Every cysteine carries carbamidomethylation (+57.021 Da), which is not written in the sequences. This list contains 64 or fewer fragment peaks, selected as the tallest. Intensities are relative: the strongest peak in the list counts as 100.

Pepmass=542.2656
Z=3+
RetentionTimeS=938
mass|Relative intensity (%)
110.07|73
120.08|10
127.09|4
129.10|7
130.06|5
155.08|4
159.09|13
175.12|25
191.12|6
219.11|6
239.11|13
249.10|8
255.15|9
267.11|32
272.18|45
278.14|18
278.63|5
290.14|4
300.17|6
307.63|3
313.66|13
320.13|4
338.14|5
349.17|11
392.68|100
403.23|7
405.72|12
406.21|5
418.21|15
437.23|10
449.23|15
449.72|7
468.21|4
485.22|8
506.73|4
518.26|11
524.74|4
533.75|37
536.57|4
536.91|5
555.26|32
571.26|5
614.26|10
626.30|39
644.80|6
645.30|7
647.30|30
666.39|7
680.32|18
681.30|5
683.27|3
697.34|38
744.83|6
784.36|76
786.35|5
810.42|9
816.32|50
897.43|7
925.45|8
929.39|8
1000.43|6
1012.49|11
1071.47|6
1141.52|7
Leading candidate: QEIIEDLSYMVRE (prob. 80%)
Fragment assignments:
349.17 → y5++
392.68 → y6++
403.23 → y3
449.23 → y7++
506.73 → y8++
571.26 → y9++
680.32 → y5-NH3
697.34 → y5
784.36 → y6
897.43 → y7
1012.49 → y8
1141.52 → y9

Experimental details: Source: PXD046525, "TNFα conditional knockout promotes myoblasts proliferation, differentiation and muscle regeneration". The sample comes from Mus musculus. Proteolysis: trypsin. Recorded with HCD fragmentation (instrument: Orbitrap Exploris 480).